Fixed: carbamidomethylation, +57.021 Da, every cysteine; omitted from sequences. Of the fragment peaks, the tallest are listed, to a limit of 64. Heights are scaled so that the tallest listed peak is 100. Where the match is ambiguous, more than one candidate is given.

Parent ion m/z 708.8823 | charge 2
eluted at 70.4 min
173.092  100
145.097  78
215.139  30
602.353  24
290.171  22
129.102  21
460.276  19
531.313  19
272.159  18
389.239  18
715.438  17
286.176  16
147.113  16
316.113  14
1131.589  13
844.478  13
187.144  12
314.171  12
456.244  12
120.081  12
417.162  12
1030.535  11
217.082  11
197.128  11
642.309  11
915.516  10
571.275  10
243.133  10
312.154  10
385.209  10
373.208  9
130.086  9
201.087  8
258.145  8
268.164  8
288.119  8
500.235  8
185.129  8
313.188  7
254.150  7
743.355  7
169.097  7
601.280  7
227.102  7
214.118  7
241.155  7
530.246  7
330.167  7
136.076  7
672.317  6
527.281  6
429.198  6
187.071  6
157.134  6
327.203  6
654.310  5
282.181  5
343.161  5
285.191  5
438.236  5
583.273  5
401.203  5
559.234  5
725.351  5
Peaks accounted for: 147.113: y1+; 290.171: y2+; 389.239: y3+; 460.276: y4+; 531.313: y5+; 602.353: y6+; 715.438: y7+; 844.478: y8+; 915.516: y9+; 1030.535: y10+; 1131.589: y11+; 173.092: b2+; 286.176: b3+; 129.102: y1-H2O+; 130.086: y1-NH3+; 272.159: y2-H2O+; 268.164: b3-H2O+; 145.097: a2+; 157.134: internal AL-CO; 185.129: internal AL; 187.071: internal DA; 187.144: internal LT-CO; 197.128: internal LT-H2O; 201.087: internal AE; 214.118: internal AAA; 215.139: internal LT; 217.082: internal TD; 243.133: internal EI; 288.119: internal TDA; 312.154: internal LTD-H2O; 313.188: internal AAAV; 314.171: internal AEI; 316.113: internal DAE; 327.203: internal IAAA; 330.167: internal LTD; 385.209: internal AEIA; 401.203: internal ALTD; 417.162: internal TDAE; 429.198: internal DAEI
Candidates, best first: {"TALTDAEIAAAVE(+14.02)K": "probable, 90%"}
Modifications: methylation on E13 | Calculated mass: 1415.7508 Da | Error: -0.5 ppm | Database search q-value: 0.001 | Source protein: Outer membrane hemin-binding protein A (TDE_2056, Q73L10) | Protein positions: 376-389 | Species: Treponema denticola | Order taken from the database: T1-A2

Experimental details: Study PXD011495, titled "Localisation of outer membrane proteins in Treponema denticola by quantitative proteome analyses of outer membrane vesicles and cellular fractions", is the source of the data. The sample derives from Treponema denticola ATCC 35405. Sample conditions: strain: ATCC 35405. For digestion, trypsin was used. The peptides were measured on Q Exactive.